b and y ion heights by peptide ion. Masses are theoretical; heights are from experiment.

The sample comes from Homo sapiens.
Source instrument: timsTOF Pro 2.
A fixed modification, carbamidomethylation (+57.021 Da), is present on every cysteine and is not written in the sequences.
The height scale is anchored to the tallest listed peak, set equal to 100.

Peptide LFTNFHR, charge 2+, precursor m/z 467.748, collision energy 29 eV
<261.160, 45> = b2+
<312.178, 47> = y2+
<459.246, 60> = y3+
<573.289, 56> = y4+
<674.337, 100> = y5+
<821.405, 50> = y6+

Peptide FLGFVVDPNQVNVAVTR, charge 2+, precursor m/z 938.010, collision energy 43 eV
<276.167, 73> = y2+
<446.272, 72> = y4+
<465.250, 100> = b4+
<564.318, 47> = b5+
<659.383, 76> = y6+
<663.386, 32> = b6+
<758.452, 50> = y7+
<778.413, 45> = b7+
<886.510, 48> = y8+
<1097.606, 35> = y10+
<1212.633, 88> = y11+
<1311.702, 70> = y12+
<1410.770, 65> = y13+

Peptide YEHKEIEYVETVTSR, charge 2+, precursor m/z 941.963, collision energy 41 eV
<430.172, 100> = b3+
<687.310, 85> = b5+
<800.394, 78> = b6+
<1083.532, 99> = y9+
<1092.500, 62> = b8+
<1196.616, 62> = y10+

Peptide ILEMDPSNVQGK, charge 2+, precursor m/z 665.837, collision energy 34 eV
<204.134, 39> = y2+
<227.175, 66> = b2+
<332.193, 61> = y3+
<356.218, 56> = b3+
<545.304, 100> = y5+
<602.285, 61> = b5+
<632.336, 31> = y6+
<729.389, 90> = y7+
<786.370, 35> = b7+
<844.416, 64> = y8+
<975.456, 82> = y9+
<999.482, 61> = b9+
<1104.499, 86> = y10+
<1217.583, 26> = y11+

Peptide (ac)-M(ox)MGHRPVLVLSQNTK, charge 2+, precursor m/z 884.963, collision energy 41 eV
<577.294, 82> = y5+
<789.446, 100> = y7+
<867.396, 34> = b7+
<902.531, 57> = y8+
<980.480, 60> = b8+
<1079.549, 36> = b9+
<1098.652, 51> = y10+
<1192.633, 13> = b10+
<1279.665, 54> = b11+
<1448.833, 30> = y13+

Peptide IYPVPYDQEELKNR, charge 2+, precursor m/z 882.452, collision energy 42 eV
<277.155, 41> = b2+
<289.162, 100> = y2+
<374.207, 39> = b3+
<473.276, 20> = b4+
<530.341, 46> = y4+
<570.329, 45> = b5+
<659.383, 33> = y5+
<788.426, 46> = y6+
<916.485, 37> = y7+
<1194.575, 34> = y9+
<1291.628, 63> = y10+
<1487.749, 30> = y12+

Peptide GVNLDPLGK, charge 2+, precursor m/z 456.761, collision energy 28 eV
<317.218, 57> = y3+
<414.271, 68> = y4+
<529.298, 89> = y5+
<642.382, 35> = y6+
<756.425, 100> = y7+

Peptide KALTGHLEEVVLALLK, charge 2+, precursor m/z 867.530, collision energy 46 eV
<313.223, 41> = b3+
<414.271, 25> = b4+
<444.318, 25> = y4+
<471.293, 61> = b5+
<557.402, 39> = y5+
<608.352, 100> = b6+
<721.436, 46> = b7+
<884.582, 27> = y8+
<979.521, 20> = b9+
<1013.624, 42> = y9+
<1078.589, 31> = b10+
<1126.708, 6> = y10+
<1177.658, 19> = b11+
<1263.767, 38> = y11+
<1290.742, 28> = b12+
<1361.779, 27> = b13+
<1474.863, 12> = b14+
<1605.957, 37> = y15+

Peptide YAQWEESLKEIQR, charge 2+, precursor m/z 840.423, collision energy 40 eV
<416.262, 100> = y3+
<678.288, 56> = b5+
<786.483, 38> = y6+
<807.331, 38> = b6+
<873.515, 68> = y7+
<1002.558, 64> = y8+
<1007.447, 60> = b8+
<1131.600, 84> = y9+
<1317.680, 27> = y10+
<1377.668, 61> = b11+
<1505.727, 8> = b12+

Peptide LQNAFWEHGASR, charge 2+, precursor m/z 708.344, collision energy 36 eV
<356.193, 100> = b3+
<390.210, 73> = y4+
<427.230, 95> = b4+
<527.268, 73> = y5+
<574.298, 79> = b5+
<656.311, 70> = y6+
<760.378, 52> = b6+
<842.390, 73> = y7+
<989.459, 83> = y8+
<1174.539, 94> = y10+
<1302.597, 75> = y11+

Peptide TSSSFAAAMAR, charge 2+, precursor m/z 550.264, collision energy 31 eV
<448.234, 100> = y4+
<519.271, 80> = y5+
<590.308, 48> = y6+
<737.376, 33> = y7+
<824.408, 50> = y8+
<911.440, 81> = y9+
<998.472, 79> = y10+